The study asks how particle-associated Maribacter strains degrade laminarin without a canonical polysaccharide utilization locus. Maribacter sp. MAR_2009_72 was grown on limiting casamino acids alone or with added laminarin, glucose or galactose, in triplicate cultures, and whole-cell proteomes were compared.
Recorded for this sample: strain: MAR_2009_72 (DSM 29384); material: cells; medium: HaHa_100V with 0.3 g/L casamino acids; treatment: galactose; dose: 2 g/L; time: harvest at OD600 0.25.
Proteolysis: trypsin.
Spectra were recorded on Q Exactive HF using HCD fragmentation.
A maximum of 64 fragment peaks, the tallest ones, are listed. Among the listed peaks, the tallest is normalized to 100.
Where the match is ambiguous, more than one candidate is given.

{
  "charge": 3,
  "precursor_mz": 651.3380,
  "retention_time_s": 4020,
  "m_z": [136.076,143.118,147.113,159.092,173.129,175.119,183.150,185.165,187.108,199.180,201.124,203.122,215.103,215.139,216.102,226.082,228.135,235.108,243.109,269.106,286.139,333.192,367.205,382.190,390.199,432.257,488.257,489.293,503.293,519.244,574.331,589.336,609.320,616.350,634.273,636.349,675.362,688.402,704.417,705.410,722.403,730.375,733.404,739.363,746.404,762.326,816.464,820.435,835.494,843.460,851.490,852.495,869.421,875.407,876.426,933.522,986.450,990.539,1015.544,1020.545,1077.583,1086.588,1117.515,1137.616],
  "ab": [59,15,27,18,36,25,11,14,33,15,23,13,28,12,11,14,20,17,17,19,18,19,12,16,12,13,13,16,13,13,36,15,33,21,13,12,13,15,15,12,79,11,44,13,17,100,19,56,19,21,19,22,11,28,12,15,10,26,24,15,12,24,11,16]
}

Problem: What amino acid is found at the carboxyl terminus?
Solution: That is lysine (K).

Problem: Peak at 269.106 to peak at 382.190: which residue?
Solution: That is a gap of 113.084, so it matches leucine or isoleucine (L/I) (residue mass 113.084).

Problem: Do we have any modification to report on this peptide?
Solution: Nope.

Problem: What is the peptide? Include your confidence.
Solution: {"MHLLNILNQLGADENEK": "99%"}

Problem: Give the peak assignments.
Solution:
  762.326 y7
  722.403 b6
  609.320 b5
  875.407 y8
  147.113 y1
  835.494 b7
  269.106 b2
  382.190 b3
  519.244 y4
  634.273 y5
  1077.583 b9
  390.199 y3
  1117.515 y10
  986.450 y9-NH3

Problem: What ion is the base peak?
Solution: m/z 762.326: y7, the last 7 residues (GADENEK), charge 1+.

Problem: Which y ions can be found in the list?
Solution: y1, y3, y4, y5, y7, y8 and y10.